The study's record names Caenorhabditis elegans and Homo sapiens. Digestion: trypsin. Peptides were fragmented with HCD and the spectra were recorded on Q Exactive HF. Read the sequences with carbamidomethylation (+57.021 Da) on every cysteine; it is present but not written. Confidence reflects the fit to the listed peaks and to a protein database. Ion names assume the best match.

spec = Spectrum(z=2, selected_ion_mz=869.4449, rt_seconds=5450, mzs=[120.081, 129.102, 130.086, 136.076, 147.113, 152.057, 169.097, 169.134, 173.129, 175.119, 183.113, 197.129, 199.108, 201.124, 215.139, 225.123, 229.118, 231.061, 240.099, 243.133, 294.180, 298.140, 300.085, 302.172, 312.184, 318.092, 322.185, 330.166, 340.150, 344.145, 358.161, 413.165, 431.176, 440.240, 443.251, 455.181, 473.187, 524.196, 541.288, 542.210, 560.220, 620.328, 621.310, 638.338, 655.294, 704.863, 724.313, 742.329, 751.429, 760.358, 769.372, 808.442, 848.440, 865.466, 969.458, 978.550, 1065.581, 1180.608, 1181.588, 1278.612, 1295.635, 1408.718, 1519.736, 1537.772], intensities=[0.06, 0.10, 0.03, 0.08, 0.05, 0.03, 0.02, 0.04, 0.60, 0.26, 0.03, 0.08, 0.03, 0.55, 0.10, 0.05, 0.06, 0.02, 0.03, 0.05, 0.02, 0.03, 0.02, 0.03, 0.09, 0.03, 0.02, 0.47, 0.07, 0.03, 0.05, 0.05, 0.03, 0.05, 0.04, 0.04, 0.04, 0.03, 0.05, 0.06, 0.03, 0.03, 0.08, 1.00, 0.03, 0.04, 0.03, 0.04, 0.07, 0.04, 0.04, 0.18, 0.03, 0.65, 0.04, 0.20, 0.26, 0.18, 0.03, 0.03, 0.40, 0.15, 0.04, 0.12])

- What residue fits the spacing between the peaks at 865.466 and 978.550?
  Delta = 113.084; match: leucine or isoleucine (L/I) (residue mass 113.084).

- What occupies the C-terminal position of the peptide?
  It is arginine (R).

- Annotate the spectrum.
  638.338 -> y5, 865.466 -> y8, 173.129 -> a2, 201.124 -> b2, 330.166 -> b3, 1295.635 -> y12, 175.119 -> y1, 1065.581 -> y10, 978.550 -> y9, 1180.608 -> y11, 808.442 -> y7, 1408.718 -> y13, 1537.772 -> y14, 215.139 -> int(EI-CO), 621.310 -> y5-NH3, 340.150 -> int(EID-H2O), 751.429 -> y6, 229.118 -> int(VE), 225.123 -> int(EI-H2O), 541.288 -> y4, 358.161 -> int(EID), 440.240 -> y3, 243.133 -> int(EI), 969.458 -> b10-H2O, 473.187 -> int(EIDD), 742.329 -> b7-H2O, 443.251 -> b4, 704.863 -> y13++, 431.176 -> int(IDDS), 848.440 -> y8-NH3, 183.113 -> b2-H2O, 318.092 -> int(DDS), 344.145 -> int(IDD), 620.328 -> y5-H2O, 655.294 -> b6-H2O, 302.172 -> a3, 199.108 -> int(PT), 1278.612 -> y12-NH3, 231.061 -> int(DD), 300.085 -> int(DDS-H2O)

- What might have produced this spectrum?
  TVEIDDSLGGIPTQHR 99%

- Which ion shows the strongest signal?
  m/z 638.338 is assigned as y5, that is, the last 5 residues (PTQHR), charge 1+.

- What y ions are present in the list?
  y1, y3, y4, y5, y6, y7, y8, y9, y10, y11, y12, y13 and y14.